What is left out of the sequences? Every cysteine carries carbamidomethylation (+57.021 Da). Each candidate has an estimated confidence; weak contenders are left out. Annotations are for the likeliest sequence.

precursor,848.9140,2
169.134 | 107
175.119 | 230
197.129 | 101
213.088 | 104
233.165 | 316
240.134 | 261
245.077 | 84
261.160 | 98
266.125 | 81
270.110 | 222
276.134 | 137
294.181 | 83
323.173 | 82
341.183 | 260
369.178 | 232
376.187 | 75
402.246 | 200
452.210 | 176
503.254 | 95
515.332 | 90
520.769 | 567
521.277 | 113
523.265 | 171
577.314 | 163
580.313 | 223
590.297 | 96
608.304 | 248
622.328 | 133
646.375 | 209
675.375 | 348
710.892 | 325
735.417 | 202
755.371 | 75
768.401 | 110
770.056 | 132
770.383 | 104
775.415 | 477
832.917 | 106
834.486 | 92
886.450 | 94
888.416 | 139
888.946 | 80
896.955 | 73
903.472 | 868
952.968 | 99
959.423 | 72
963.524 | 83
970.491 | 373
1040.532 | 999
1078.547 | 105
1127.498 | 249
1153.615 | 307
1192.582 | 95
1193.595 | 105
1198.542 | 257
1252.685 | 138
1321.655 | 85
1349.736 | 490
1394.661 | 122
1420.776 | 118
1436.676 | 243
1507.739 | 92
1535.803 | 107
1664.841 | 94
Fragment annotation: 175.119 = y1 | 523.265 = y5 | 622.328 = y6 | 735.417 = y7 | 834.486 = y8 | 963.524 = y9 | 1078.547 = y10 | 1192.582 = y11 | 1321.655 = y12 | 1436.676 = y13 | 261.160 = b2 | 376.187 = b3 | 233.165 = a2 | 1193.595 = y11 13C
Possible peptides: {"FIDENDEVLVSGFGR": "99%"}
Elemental formula: C75H113N19O26; Precursor error: +1.8 ppm; Intensity explained: 16%; Backbone bonds with an ion: 10 of 14; Cleavage: one end was not made by the enzyme; Order taken from the database: F1-I2, S11-G14

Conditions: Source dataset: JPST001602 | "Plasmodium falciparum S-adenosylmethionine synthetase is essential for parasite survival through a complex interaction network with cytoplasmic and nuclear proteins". Sample details: organism: Plasmodium falciparum; strain: NF54; extract: streptavidin pull-down of biotinylated proteins; method: nanoLC-MS/MS Orbitrap Exploris 480 DDA positive mode. The protease used was trypsin. Dissociation method: HCD.